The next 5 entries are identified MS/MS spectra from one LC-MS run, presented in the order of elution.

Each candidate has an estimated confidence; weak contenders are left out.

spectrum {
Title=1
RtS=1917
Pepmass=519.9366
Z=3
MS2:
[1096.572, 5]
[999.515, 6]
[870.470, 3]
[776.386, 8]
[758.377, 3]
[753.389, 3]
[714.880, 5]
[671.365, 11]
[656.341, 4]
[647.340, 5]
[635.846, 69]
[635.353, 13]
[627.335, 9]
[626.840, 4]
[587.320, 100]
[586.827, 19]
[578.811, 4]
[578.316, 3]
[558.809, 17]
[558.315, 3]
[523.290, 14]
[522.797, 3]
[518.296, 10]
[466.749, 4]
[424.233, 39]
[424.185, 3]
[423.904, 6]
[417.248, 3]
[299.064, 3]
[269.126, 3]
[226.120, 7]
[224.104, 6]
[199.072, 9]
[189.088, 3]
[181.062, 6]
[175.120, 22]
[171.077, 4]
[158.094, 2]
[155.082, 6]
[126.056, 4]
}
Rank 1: ESAPGALREETLQ(+0.98)R (0.99)
Calculated monoisotopic mass: 1556.7794 Da
Stretches of unproven order: L12-Q13
Fragment assignments: 175.120: y1 | 417.248: y3 | 518.296: y4 | 647.340: y5 | 776.386: y6 | 466.749: y7(2+) | 523.290: y8(2+) | 558.809: y9(2+) | 587.320: y10(2+) | 635.846: y11(2+) | 424.233: y11(3+) | 671.365: y12(2+) | 714.880: y13(2+) | 158.094: y1-NH3 | 758.377: y6-H2O | 578.316: y10-H2O(2+) | 578.811: y10-NH3(2+) | 626.840: y11-H2O(2+) | 627.335: y11-NH3(2+) | 199.072: b2-H2O | 424.185: b5-H2O | 189.088: a2 | 155.082: internal PG | 226.120: internal APG

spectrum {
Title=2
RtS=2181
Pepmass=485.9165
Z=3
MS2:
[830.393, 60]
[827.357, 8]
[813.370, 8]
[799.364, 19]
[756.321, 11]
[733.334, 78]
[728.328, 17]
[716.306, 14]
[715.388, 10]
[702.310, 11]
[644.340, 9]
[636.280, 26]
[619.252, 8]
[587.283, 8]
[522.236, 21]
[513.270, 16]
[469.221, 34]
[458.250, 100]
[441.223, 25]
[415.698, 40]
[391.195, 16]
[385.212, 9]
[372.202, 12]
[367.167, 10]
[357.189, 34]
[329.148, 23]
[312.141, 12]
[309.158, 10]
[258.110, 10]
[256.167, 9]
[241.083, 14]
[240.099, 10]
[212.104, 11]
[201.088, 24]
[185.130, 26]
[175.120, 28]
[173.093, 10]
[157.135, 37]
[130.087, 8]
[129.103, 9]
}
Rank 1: ALAEQLPPNMSER (0.99)
Calculated monoisotopic mass: 1454.7188 Da
Stretches of unproven order: A1-L2, S11-E12
Fragment assignments: 175.120: y1 | 391.195: y3 | 522.236: y4 | 636.280: y5 | 733.334: y6 | 367.167: y6(2+) | 830.393: y7 | 415.698: y7(2+) | 185.130: b2 | 256.167: b3 | 385.212: b4 | 513.270: b5 | 619.252: y5-NH3 | 716.306: y6-NH3 | 157.135: a2 | 173.093: internal AE-CO | 201.088: internal AE | 212.104: internal PN | 240.099: internal EQ-H2O | 258.110: internal EQ | 309.158: internal PPN | 329.148: internal AEQ

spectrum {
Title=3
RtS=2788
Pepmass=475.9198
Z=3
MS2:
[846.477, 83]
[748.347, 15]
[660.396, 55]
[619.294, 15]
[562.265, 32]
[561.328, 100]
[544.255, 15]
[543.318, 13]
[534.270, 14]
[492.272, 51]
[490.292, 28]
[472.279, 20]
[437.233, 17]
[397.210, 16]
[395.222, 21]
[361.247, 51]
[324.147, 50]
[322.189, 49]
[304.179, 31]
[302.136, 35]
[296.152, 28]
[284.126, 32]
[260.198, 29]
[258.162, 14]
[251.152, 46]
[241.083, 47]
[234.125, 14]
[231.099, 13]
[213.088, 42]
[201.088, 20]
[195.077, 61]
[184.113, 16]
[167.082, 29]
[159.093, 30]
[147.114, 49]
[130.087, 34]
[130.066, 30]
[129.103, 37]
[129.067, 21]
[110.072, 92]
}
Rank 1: EQ(+0.98)ALHWVAETLK (0.99)
Calculated monoisotopic mass: 1424.7300 Da
Stretches of unproven order: E1-L4
Fragment assignments: 147.114: y1 | 260.198: y2 | 361.247: y3 | 490.292: y4 | 561.328: y5 | 660.396: y6 | 846.477: y7 | 492.272: y8(2+) | 129.103: y1-H2O | 130.087: y1-NH3 | 472.279: y4-H2O | 543.318: y5-H2O | 322.189: y6-NH3(2+) | 241.083: b2-H2O | 562.265: b5-H2O | 748.347: b6-H2O | 231.099: a2 | 302.136: a3 | 201.088: internal Q(+0.98)A | 251.152: internal LH | 296.152: internal HW-CO | 324.147: internal HW | 437.233: internal LHW | 110.072: imm H | 159.093: imm W

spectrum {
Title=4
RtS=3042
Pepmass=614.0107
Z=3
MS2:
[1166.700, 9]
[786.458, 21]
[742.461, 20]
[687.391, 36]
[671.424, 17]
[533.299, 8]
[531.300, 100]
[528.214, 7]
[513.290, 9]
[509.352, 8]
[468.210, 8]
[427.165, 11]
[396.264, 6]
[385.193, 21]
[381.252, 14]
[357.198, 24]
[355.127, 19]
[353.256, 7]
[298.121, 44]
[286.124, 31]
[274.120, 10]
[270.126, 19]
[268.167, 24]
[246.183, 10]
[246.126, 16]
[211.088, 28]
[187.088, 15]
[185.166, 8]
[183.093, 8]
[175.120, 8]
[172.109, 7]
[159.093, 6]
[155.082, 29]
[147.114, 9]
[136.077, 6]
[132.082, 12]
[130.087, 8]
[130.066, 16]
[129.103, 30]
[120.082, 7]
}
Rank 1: (+42.01)-SWETKPGLLVGVPGMVK (0.90)
Calculated monoisotopic mass: 1838.9964 Da
Stretches of unproven order: S1-K5, P6-L9, G11-V12, P13-M15
Fragment assignments: 147.114: y1 | 246.183: y2 | 531.300: y5 | 687.391: y7 | 786.458: y8 | 1166.700: y12 | 129.103: y1-H2O | 130.087: y1-NH3 | 298.121: b2-H2O | 427.165: b3-H2O | 528.214: b4-H2O | 268.167: internal PGL | 286.124: internal PGM | 381.252: internal PGLL | 385.193: internal VPGM | 396.264: internal KPGL | 159.093: imm W

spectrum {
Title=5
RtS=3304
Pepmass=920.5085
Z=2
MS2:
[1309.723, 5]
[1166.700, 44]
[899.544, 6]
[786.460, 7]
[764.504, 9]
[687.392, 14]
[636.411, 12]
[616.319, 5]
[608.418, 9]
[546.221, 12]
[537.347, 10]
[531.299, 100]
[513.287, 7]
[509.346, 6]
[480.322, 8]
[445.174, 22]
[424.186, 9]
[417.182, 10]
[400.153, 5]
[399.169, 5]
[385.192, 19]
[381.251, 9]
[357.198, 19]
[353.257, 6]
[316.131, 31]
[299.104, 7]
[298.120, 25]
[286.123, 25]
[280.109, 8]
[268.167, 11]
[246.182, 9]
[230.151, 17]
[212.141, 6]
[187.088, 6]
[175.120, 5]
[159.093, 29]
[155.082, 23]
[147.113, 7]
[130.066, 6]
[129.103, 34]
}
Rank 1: (+42.01)-SWETKPGLLVGVPGMVK (0.99)
Calculated monoisotopic mass: 1838.9964 Da
Stretches of unproven order: S1-W2, P6-L8, G11-V12, P13-M15
Fragment assignments: 147.113: y1 | 246.182: y2 | 531.299: y5 | 687.392: y7 | 786.460: y8 | 899.544: y9 | 1166.700: y12 | 316.131: b2 | 445.174: b3 | 546.221: b4 | 1309.723: b12 | 129.103: y1-H2O | 298.120: b2-H2O | 417.182: a3 | 155.082: internal PG | 212.141: internal TK-H2O | 230.151: internal TK | 268.167: internal PGL | 286.123: internal PGM | 381.251: internal PGLL | 385.192: internal VPGM | 480.322: internal PGLLV | 159.093: imm W

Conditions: The specimen is from Homo sapiens. The enzyme used for digestion was trypsin. Peptide fragmentation: HCD.